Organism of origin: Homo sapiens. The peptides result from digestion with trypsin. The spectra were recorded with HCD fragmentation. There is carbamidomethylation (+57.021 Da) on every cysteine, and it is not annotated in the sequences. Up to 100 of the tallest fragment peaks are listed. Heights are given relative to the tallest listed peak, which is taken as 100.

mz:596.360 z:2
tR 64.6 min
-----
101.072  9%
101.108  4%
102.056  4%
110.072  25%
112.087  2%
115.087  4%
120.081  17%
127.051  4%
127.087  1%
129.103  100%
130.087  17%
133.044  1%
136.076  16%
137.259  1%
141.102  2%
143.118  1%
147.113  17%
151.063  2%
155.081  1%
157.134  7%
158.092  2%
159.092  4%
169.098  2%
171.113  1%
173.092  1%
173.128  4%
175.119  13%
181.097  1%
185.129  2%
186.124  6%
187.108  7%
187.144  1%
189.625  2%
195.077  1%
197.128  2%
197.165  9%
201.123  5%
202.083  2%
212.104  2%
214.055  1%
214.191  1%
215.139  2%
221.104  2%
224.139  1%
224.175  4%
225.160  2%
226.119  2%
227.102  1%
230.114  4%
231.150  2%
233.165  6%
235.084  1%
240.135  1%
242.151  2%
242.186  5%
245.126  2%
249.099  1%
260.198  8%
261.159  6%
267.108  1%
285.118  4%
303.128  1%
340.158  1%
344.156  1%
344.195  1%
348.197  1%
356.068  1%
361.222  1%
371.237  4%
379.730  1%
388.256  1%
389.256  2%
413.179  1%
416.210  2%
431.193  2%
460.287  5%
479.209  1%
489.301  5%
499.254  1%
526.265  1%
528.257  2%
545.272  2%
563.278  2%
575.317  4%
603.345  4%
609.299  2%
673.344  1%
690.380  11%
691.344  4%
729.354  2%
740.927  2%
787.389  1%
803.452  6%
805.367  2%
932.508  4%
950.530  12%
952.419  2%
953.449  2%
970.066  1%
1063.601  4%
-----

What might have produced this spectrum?
KLFLSNTQIK (confidence 99%)

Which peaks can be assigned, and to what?
Imm-Q at 101.07, a1 at 101.11, Imm-F at 120.08, y1-H2O at 129.10, y1-NH3 at 130.09, y1 at 147.11, a2 at 214.19, b2-H2O at 224.18, b2-NH3 at 225.16, b2 at 242.19, y2 at 260.20, internal-SNT-H2O at 285.12, internal-SNT at 303.13, internal-NTQ at 344.16, b3-H2O at 371.24, y3 at 388.26, b3 at 389.26, internal-LSNT at 416.21, y4 at 489.30, y5 at 603.35, y6-NH3 at 673.34, y6 at 690.38, y7 at 803.45, b8 at 932.51, y8 at 950.53, y9 at 1063.60

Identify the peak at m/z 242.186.
mz=242.186; ion=b2; description=the first 2 residues (KL), charge 1+

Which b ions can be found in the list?
b2, b3 and b8.

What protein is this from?
Toll-like receptor 8 (TLR8, Q9NR97), residues 226 to 235.

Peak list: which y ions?
y1, y2, y3, y4, y5, y6, y7, y8 and y9.